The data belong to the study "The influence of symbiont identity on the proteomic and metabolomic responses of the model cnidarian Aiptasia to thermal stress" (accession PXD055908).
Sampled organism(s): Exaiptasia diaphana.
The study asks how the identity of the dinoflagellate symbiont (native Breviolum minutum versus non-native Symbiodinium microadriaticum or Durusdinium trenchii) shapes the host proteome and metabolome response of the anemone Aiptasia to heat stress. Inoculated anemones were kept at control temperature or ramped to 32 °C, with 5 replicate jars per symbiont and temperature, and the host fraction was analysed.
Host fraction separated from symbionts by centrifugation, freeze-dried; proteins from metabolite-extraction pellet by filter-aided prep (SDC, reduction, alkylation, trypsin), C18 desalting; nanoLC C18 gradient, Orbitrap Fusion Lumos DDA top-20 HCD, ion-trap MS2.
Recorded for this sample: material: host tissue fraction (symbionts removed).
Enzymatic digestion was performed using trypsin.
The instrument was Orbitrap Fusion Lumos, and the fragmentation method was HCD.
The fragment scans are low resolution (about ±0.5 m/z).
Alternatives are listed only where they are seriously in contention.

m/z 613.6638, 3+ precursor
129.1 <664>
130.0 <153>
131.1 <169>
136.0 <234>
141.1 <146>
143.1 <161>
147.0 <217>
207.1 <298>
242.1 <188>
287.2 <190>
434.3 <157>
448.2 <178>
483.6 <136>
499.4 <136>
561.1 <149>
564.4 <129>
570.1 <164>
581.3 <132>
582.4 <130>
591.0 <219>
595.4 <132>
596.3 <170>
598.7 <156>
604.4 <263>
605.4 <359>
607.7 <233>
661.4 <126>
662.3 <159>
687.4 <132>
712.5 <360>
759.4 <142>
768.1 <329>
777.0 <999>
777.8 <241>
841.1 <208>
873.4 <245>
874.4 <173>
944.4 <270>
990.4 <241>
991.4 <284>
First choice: [+57.0215]-TKETIAGHAADALNNKK
Confidence in the match: 65%
Alternative assignments: TK[+57.0215]ETIAGHAADALNNKK (10%); something unlisted (25%)
Observed mass: 1837.970 Da
Ion assignments for the leading candidate:
147.0  y1
687.4  y6
873.4  y8
944.4  y9
570.1  y11 2+
605.4  y12 2+
662.3  y13 2+
712.5  y14 2+
777.0  y15 2+
841.1  y16 2+
287.2  b2
448.2  b8 2+
483.6  b9 2+
129.1  y1-H2O
768.1  y15-H2O 2+
131.1  a1
607.7  prec-H2O 3+
874.4  y8 iso1